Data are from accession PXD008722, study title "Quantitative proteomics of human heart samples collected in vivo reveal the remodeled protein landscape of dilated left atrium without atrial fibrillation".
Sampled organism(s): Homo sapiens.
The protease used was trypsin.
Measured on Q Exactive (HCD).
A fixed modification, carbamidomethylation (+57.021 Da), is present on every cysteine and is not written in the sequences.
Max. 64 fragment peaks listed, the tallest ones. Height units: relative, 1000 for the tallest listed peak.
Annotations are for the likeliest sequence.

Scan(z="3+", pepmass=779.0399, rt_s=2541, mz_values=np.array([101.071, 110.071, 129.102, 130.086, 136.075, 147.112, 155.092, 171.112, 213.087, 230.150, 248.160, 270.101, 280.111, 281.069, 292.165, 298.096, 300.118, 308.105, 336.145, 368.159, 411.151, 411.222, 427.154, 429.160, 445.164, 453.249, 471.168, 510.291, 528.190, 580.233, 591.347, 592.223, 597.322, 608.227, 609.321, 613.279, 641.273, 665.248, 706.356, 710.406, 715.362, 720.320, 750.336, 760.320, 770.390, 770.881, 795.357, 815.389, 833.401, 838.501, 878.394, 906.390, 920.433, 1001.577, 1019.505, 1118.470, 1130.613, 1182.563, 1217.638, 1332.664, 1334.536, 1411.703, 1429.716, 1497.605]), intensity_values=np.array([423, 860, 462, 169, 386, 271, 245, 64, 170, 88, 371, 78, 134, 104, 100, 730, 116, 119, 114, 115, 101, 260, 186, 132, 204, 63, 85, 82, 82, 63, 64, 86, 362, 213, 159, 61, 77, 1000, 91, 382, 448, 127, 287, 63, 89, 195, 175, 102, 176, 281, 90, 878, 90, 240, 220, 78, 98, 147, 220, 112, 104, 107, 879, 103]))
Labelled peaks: y1 +K 147.112, y2 +T 248.160, y3 +Y 411.222, y4 +V 510.291, y5 +S 597.322, y6 +I 710.406, y7 +K 838.501, y9 +EY 1130.613, y10 +S 1217.638, y10²⁺ 609.321, y11 +D 1332.664, y12 +P 1429.716, y12²⁺ 715.362, y17²⁺ 1019.505, b2 +HC 298.096, b3 +F 445.164, b4 +Y 608.227, b5 +G 665.248, b7 +LQ 906.390, b9 +PD 1118.470, b11 +SE 1334.536, b12 +Y 1497.605, y1-H2O 129.102, y1-NH3 130.086, y2-H2O 230.150, y12-H2O 1411.703, y12-H2O²⁺ 706.356, y13-H2O²⁺ 770.390, y13-NH3²⁺ 770.881, b3-H2O 427.154, b6-H2O 760.320, a2 270.101, a4 580.233, a7 878.394, int. GL 171.112, int. PD 213.087, int. CF-CO 280.111, int. YK 292.165, int. PDS 300.118, int. CF 308.105, int. FYG 368.159, int. PDSE 429.160, int. CFY 471.168, int. CFYG 528.190, int. PDSEY 592.223, int. PDSEYK 720.320, imm(Q) 101.071, imm(H) 110.071, imm(Y) 136.075
Plausible peptides: {"HCFYGLQPDSEYKISVYTK": "99%"}
Mods: only the fixed ones
Molecular formula: C107H155N25O32S
Explained intensity: 86%
Cleavages seen: 16 of 18
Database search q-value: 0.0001
Taxon: Homo sapiens
Measured neutral mass: 2334.098 Da